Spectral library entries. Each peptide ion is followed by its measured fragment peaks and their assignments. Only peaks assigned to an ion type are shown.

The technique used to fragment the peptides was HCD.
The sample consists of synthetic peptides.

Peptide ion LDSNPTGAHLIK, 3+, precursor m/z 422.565
129.102:32 [y1-18]
130.086:25 [y1-17]
147.112:84 [y1]
171.112:46 [internal-PT-28]
174.087:22 [internal-SN-28]
175.070:20 [internal-DS-28]
184.071:10 [internal-SN-18]
185.055:42 [internal-DS-18]
199.106:25 [internal-PT]
201.123:245 [a2]
202.081:147 [internal-SN]
203.065:28 [internal-DS]
229.117:367 [b2]
255.673:15 [y4^2+]
260.197:35 [y2]
298.139:11 [b3-18]
299.099:38 [internal-DSN-18]
316.148:29 [b3]
317.108:40 [internal-DSN]
319.704:20 [y6^2+]
361.220:14 [y7-18^2+]
370.226:18 [y7^2+]
373.279:30 [y3]
379.207:23 [internal-GAHL]
409.746:71 [y8-18^2+]
412.183:45 [b4-18]
416.562:163 [prec-18^3+]
418.752:999 [y8^2+]
430.193:56 [b4]
447.208:13 [b9^2+]
464.221:13 [internal-PTGAH]
466.770:27 [y9-18^2+]
467.262:58 [y9-17^2+]
475.773:140 [y9^2+]
503.753:10 [b10^2+]
510.342:29 [y4]
510.777:110 [y10-17^2+]
519.289:315 [y10^2+]
527.244:15 [b5]
567.797:169 [y11-18^2+]
568.294:175 [y11-17^2+]
576.802:468 [y11^2+]
638.396:293 [y6]
739.444:109 [y7]
818.489:36 [y8-18]
836.496:436 [y8]
893.406:15 [b9]
1006.484:30 [b10]
Match confidence: 99%

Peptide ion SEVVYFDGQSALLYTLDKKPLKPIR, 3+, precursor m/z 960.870
120.080:181 [immonium F]
136.076:283 [immonium Y]
171.148:91 [internal-VV-28]
175.118:188 [y1]
189.086:233 [a2]
199.143:68 [internal-VV]
217.082:999 [b2]
227.176:38 [internal-LL]
272.160:102 [internal-SAL]
316.150:797 [b3]
385.255:208 [y3]
415.216:158 [b4]
723.489:455 [y6]
851.577:120 [y7]
928.574:114 [y16^2+]
979.675:292 [y8]
1021.108:107 [y18^2+]
1078.639:85 [y19^2+]
1094.700:148 [y9]
1152.155:159 [y20^2+]
1233.680:131 [y21^2+]
1308.836:216 [y11]
1471.896:190 [y12]
1472.893:192 [y12 M+1]
1584.964:145 [y13]
1698.069:72 [y14]
Match confidence: 99%

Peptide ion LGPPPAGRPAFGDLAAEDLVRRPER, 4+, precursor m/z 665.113
120.081:272 [immonium F]
143.118:37 [a2]
171.113:50 [b2]
175.119:267 [y1]
268.166:45 [b3]
382.221:32 [internal-PAGR]
401.218:38 [y3]
463.290:90 [y7^2+]
520.802:55 [y8^2+]
598.324:484 [y22^4+]
598.574:632 [y22^4+ M+1]
622.586:309 [y23^4+]
622.837:434 [y23^4+ M+1]
656.357:88 [y11^2+]
704.392:44 [y12-17^2+]
712.902:99 [y12^2+]
732.726:59 [y20^3+]
765.078:765 [y21^3+]
797.429:999 [y22^3+]
829.784:92 [y23^3+]
830.117:162 [y23^3+ M+1]
848.796:127 [y24^3+]
947.507:32 [y17-18^2+]
956.500:34 [y17^2+]
Match confidence: 99%

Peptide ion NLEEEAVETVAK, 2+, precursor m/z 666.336
102.054:28 [immonium E]
147.112:73 [y1]
200.139:566 [a2]
201.122:26 [y2-17]
218.149:89 [y2]
228.134:634 [b2]
243.134:35 [internal-LE]
259.092:32 [internal-EE]
317.216:48 [y3]
340.150:26 [b3-17]
357.175:234 [b3]
388.137:34 [internal-EEE]
418.266:84 [y4]
486.218:127 [b4]
547.306:174 [y5]
552.773:77 [y10^2+]
598.229:28 [b5-17]
609.315:74 [y11^2+]
615.260:58 [b5]
646.370:190 [y6]
657.328:313 [prec-18^2+]
669.270:40 [b6-17]
686.295:74 [b6]
717.413:215 [y7]
785.370:57 [b7]
846.456:257 [y8]
957.493:38 [y9-18]
975.496:593 [y9]
1086.535:64 [y10-18]
1096.507:36 [b10-18]
1104.539:999 [y10]
Match confidence: 99%

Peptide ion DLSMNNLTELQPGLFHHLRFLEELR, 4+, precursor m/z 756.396
110.071:97 [immonium H]
120.081:220 [immonium F]
155.080:43 [internal-PG]
175.119:144 [y1]
197.128:51 [internal-LT-18]
200.139:50 [internal-NL-28]
201.123:469 [a2]
215.138:56 [internal-LT]
226.118:40 [internal-QP]
228.133:39 [internal-NL]
229.093:76 [internal-NN]
229.118:160 [b2]
231.097:77 [internal-TE]
242.149:75 [internal-LQ]
268.166:53 [internal-PGL]
288.203:174 [y2]
298.139:70 [b3-18]
316.150:85 [b3]
371.192:37 [internal-ELQ]
400.219:40 [y3-17]
417.240:58 [y3]
588.662:96 [y14^3+]
675.370:79 [y10^2+]
740.389:38 [y11-17^2+]
748.909:89 [y11^2+]
833.960:60 [y13^2+]
834.454:104 [y13^2+ M+1]
873.975:95 [y14-17^2+]
882.490:999 [y14^2+]
937.505:53 [y15-18^2+]
938.007:111 [y15-17^2+]
938.502:143 [y15-17^2+ M+1]
946.514:155 [y15^2+]
1003.063:143 [y16^2+]
1058.589:39 [y8-17]
1067.582:89 [y17^2+]
1068.078:130 [y17^2+ M+1]
1174.636:68 [y19^2+]
Match confidence: 99%